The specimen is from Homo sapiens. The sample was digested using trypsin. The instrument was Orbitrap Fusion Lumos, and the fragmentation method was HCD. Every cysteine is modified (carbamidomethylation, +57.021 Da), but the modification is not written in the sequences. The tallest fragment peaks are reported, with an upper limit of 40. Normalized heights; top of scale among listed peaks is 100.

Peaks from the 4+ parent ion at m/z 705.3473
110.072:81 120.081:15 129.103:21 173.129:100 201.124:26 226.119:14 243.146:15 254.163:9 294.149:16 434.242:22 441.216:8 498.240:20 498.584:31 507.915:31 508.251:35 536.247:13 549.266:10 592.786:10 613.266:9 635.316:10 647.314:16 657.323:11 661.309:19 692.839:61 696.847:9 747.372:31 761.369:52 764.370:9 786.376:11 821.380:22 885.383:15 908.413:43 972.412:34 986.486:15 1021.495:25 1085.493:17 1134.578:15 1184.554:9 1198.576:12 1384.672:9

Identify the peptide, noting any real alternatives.
TVNKVCFHPTEAHVLLSGSQDGFM[+15.9949]K
Match probability: 0.99
Also possible: none in contention

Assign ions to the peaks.
ion	m/z
H immonium	110.072
F immonium	120.081
y1-H2O	129.103
a2	173.129
b2	201.124
internal NK	243.146
y2	294.149
y4-CH4SO	434.242
y3	441.216
y4	498.240
b13+++	507.915
b13+++ iso1	508.251
internal PTEAH	536.247
y5-CH4SO	549.266
y5	613.266
internal PTEAHV	635.316
b11++	657.323
b12++	692.839
b13++	761.369
y8-CH4SO	821.380
y8	885.383
y9-CH4SO	908.413
y9	972.412
b8	986.486
y10-CH4SO	1021.495
y10	1085.493
y11-CH4SO	1134.578
y11	1198.576
b12	1384.672

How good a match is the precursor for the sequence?
Referenced to the computed m/z of 705.3467, the error is +0.8 ppm.

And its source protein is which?
GATOR2 complex protein WDR24 (WDR24, Q96S15), residues 122 to 146.

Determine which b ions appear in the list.
b2, b8, b11, b12 and b13.

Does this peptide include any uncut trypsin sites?
1, namely after K4.